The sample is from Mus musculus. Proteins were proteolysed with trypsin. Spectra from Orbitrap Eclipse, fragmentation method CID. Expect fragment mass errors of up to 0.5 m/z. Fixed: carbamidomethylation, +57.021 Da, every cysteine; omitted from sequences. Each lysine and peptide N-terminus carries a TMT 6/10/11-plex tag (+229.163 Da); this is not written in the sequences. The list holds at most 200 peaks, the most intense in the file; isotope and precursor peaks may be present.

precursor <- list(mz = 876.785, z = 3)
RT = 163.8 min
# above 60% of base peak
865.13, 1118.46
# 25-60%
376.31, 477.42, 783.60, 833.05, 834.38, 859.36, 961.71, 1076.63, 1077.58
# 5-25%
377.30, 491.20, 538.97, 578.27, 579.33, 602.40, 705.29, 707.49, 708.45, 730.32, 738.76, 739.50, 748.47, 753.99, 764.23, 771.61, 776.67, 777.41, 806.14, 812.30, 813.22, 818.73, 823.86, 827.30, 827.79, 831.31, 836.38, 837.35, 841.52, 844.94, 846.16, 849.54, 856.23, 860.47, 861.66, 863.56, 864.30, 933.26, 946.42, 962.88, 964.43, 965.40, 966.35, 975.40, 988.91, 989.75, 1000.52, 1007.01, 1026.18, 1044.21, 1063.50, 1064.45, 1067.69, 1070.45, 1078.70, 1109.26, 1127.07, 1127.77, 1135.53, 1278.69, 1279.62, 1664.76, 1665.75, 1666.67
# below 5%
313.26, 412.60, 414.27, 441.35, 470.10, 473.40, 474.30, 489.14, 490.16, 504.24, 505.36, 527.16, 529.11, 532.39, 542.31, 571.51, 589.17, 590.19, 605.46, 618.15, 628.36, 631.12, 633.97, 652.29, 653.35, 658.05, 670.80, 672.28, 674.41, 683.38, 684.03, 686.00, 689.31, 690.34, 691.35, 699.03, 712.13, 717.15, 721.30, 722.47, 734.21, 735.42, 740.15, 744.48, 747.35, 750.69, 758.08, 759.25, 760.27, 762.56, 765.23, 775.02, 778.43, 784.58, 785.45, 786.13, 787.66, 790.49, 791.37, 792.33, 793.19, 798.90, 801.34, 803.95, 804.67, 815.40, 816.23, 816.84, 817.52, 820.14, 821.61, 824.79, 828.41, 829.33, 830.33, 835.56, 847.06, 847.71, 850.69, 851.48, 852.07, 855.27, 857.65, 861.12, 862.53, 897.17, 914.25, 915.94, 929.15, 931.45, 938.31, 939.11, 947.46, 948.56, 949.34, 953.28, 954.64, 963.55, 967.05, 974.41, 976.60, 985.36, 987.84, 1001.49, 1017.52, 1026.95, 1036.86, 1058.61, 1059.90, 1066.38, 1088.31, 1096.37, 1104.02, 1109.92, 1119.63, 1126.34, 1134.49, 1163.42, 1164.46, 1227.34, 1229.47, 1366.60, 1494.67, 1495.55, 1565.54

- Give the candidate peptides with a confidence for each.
  FNPFDLISDSEAVQEETTK
Reliability: 0.99
Other candidates: nothing close

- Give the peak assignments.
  {"376.31": "y1+", "477.42": "y2+", "491.20": "b2+", "538.97": "b7++", "578.27": "y3+", "579.33": "y3+ isotope", "707.49": "y4+", "708.45": "y4+ isotope", "735.42": "b4+", "738.76": "b11-H2O++", "776.67": "y12++", "783.60": "b12++", "823.86": "b13-H2O++", "833.05": "b13++", "836.38": "y5+", "837.35": "y5+ isotope", "961.71": "b15++", "963.55": "b6+", "964.43": "y6+", "965.40": "y6+ isotope", "1026.18": "b16++", "1063.50": "y7+", "1064.45": "y7+ isotope", "1076.63": "b7+ or b17++", "1278.69": "b9+", "1279.62": "b9+ isotope", "1494.67": "b11+", "1495.55": "b11+ isotope", "1664.76": "b13+", "1665.75": "y13+", "1666.67": "y13+ isotope"}

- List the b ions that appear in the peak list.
  b2, b4, b6, b7, b9, b11, b12, b13, b15 and b16.

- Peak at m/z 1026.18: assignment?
  The ion b16++ accounts for m/z 1026.18: the first 16 residues (FNPFDLISDSEAVQEE), charge 2+.

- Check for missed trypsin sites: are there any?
  Zero missed sites.

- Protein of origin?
  Protein piccolo (Pclo, Q9QYX7), residues 170 to 188.